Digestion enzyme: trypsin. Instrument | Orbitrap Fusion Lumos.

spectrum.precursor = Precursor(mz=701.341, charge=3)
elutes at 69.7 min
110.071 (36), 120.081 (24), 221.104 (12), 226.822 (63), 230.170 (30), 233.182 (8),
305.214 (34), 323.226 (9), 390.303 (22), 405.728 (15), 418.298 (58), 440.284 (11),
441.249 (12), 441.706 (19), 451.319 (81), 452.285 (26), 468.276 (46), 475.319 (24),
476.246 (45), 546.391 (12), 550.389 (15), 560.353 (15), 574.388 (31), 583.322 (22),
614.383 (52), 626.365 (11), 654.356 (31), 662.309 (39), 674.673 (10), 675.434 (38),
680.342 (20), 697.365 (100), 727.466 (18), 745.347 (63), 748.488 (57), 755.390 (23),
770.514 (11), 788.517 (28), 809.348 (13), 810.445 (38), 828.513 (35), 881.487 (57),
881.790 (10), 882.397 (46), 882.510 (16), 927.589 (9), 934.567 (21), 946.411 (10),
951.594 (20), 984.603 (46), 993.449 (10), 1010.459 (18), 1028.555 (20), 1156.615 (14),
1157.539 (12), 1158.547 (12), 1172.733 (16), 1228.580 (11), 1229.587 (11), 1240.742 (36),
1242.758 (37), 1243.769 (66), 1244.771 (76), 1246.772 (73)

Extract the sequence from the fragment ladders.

Charge 3+ and m/z 701.341 put the neutral mass of the precursor at 2101.001 Da.

y series, read from the C-terminus, beginning at water plus a proton (19.018):
y(n) 476.246: +457.228 = a gap, left open
y(n) 662.309: +186.063 = perhaps W, or A + D, or E + G (order unknown)
y(n) 809.348: +147.039 = M(+15.99)
y(n) 946.411: +137.063 = H
From: last y ion; to: whole peptide (MH+); difference: 1155.60 = a gap, left open

We read the b series from the N-terminus, starting from a proton (1.007):
b1 452.285: +451.278 = F with the terminal +304.21
b2 583.322: +131.037 = M
b3 697.365: +114.043 = N
b4 810.445: +113.080 = L/I
b5 881.487: +71.042 = A
b6 1028.555: +147.068 = F
b7 1156.615: +128.060 = Q

These singly charged ions give only part of the sequence: [TMTpro]-FMNLAFQHM[Oxidation](186.063 Da)(457.228 Da). Read L as L or I.

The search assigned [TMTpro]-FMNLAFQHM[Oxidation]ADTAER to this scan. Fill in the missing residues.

AD weighs 186.064, for the gap of 186.063.
TAER weighs 457.228, for the gap of 457.228.
Whole peptide: calculated 2101.005 Da, measured 2101.001.

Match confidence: 99%
Annotated peaks:
y4+ 476.246
y6+ 662.309
y7+ 809.348
y8+ 946.411
b1+ 452.285
b2+ 583.322
b3+ 697.365
b4+ 810.445
b5+ 881.487
b6+ 1028.555
b7+ 1156.615
y7-CH4SO+ 745.347
y9-CH4SO+ 1010.459
y10-CH4SO+ 1157.539
b3-NH3+ 680.342
Imm-H 110.071
Imm-F 120.081
whole tag 305.214
y10-CH4SO+ isotope 1158.547
Looks chimeric with: [TMTpro]-IGVTIYK[TMTpro] [z=2] - y1+ 451.319, b2+ 475.319, b3+ 574.388, y2+ 614.383, b4+ 675.434, y3+ 727.466, b5+ 788.517, y4+ 828.513, y5+ 927.589, y6+ 984.603